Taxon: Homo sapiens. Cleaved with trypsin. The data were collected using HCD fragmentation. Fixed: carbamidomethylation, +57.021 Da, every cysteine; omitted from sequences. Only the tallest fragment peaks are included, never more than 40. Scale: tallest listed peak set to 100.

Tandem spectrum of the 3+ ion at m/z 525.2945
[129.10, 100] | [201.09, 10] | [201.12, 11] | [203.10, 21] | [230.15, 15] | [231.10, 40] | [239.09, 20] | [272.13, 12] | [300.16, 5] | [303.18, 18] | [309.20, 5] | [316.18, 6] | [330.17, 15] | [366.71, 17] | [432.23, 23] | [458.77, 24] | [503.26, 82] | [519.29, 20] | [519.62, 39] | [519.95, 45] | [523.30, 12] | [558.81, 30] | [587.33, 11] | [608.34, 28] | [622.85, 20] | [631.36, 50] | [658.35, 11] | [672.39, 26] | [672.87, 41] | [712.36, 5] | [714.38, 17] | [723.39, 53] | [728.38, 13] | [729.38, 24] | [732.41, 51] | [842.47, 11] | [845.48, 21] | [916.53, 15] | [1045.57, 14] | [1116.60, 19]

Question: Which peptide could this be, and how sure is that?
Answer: KTEVAEALTKAEAGR (0.99)

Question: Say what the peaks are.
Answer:
201.09 → int AE
203.10 → int TE-CO
230.15 → b_2
231.10 → int TE
272.13 → int AEA
300.16 → int EVA
303.18 → y_3
316.18 → y_6++
330.17 → int TEV
366.71 → y_7++
432.23 → y_4
458.77 → y_9++
503.26 → y_5
519.29 → precursor-H2O+++
519.62 → precursor-NH3+++
519.95 → precursor-NH3+++ M+1
523.30 → y_10++
558.81 → y_11++
608.34 → y_12++
631.36 → y_6
658.35 → b_6
672.87 → y_13++
712.36 → b_7-NH3
714.38 → y_14-H2O++
723.39 → y_14++
729.38 → b_7
732.41 → y_7
842.47 → b_8
845.48 → y_8
916.53 → y_9
1045.57 → y_10
1116.60 → y_11

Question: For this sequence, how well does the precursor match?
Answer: The error is +9.2 ppm, given a calculated m/z of 525.2897.

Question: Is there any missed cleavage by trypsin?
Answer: missed=2; after K1 and K10.